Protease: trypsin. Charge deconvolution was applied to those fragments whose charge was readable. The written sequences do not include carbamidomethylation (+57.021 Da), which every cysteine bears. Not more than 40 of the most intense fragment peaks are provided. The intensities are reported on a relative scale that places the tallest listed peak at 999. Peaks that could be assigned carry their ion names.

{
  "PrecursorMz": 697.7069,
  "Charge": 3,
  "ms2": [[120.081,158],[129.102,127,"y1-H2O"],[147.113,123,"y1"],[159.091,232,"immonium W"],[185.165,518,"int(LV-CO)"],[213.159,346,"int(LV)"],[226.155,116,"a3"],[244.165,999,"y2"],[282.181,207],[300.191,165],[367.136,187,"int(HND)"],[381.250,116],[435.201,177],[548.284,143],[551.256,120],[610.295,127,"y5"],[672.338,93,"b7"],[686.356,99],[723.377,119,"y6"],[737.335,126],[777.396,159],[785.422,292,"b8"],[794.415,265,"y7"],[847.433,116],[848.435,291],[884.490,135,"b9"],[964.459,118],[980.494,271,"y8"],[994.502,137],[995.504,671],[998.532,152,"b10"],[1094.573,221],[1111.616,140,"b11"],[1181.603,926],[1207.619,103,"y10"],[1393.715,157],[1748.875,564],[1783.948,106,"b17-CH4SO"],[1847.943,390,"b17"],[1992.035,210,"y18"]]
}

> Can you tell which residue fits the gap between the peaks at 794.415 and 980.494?
The interval measures 186.079 and matches tryptophan (W), residue mass 186.079.

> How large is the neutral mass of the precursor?
2090.099 Da; that is (m/z − 1.00728) times 3.

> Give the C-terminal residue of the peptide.
K, lysine.

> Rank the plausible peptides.
VPGGTM(ox)LLVNLWAIHNDPK, 0.98